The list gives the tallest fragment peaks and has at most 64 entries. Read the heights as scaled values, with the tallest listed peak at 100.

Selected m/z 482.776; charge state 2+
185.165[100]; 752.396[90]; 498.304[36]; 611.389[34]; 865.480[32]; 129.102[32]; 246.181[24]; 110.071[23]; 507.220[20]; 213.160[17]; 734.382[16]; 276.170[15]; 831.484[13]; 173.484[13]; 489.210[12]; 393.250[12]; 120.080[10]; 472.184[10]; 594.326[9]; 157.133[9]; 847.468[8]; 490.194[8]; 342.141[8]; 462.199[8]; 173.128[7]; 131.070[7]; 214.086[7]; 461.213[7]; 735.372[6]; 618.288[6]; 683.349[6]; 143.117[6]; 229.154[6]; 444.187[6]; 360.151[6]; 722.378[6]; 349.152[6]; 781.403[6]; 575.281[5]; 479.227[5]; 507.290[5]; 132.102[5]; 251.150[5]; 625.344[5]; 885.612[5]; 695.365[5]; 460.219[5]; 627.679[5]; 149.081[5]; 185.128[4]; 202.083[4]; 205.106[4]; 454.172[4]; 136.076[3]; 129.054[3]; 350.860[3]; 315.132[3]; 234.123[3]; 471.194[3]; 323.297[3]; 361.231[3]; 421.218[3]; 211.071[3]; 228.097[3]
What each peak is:
- 246.181: y2
- 393.250: y3
- 507.290: y4
- 594.326: y5
- 695.365: y6
- 752.396: y7
- 865.480: y8
- 213.160: b2
- 847.468: b8
- 229.154: y2-NH3
- 734.382: y7-H2O
- 735.372: y7-NH3
- 185.165: a2
- 202.083: internal SN
- 276.170: internal FK
- 349.152: internal SNF
- 360.151: internal GTSN
- 120.080: F immonium
Putative IDs:
- VLGTSNFKV - 80%
- VLGTNSFVK - 20%

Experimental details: Taxon: Homo sapiens. Experimental condition: run type: fraction series; strain: SK-N-MC expressing HLA-A*02:01; material: cells; health: Ewing sarcoma; treatment: untreated; extract: HLA class I peptides (bb7.2 immunoprecipitation); fraction: 8. Was there a digestion step? No, the peptides were measured without protease treatment. Analysis was carried out on Orbitrap Fusion.